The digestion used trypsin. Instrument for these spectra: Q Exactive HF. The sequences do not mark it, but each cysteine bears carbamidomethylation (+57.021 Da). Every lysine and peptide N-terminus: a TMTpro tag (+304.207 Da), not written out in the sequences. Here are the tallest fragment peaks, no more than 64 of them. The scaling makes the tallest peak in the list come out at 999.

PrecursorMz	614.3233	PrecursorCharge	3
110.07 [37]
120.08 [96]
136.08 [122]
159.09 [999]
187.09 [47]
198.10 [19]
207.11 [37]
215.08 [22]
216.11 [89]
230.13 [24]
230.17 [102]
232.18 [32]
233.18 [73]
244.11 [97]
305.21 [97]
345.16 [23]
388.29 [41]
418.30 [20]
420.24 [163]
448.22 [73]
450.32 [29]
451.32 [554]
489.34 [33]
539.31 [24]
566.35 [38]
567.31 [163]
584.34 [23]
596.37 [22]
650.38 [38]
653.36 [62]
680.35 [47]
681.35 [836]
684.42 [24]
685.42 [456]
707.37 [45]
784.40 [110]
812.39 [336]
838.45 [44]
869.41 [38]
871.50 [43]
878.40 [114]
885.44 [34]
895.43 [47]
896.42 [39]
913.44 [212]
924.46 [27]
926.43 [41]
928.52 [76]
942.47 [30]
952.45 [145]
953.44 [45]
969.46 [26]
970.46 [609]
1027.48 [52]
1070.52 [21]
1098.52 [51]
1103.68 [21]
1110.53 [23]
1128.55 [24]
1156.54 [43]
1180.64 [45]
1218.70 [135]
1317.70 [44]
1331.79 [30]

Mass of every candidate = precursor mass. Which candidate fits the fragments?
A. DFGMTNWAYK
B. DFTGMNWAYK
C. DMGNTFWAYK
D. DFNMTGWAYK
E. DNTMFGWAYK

Answer: D

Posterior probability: 99%
Assigned peaks:
120.08: immonium F
136.08: immonium Y
159.09: immonium W
216.11: int(GW-CO)
244.11: int(GW)
305.21: cleaved tag
345.16: int(TGW)
420.24: b1
451.32: y1
539.31: a2
567.31: b2
596.37: y2-H2O
653.36: a3
681.35: b3
685.42: y3
784.40: a4
812.39: b4
871.50: y4
885.44: a5
895.43: b5-H2O
896.42: b5-NH3
913.44: b5
928.52: y5
942.47: a6
952.45: b6-H2O
953.44: b6-NH3
970.46: b6
1128.55: a7
1156.54: b7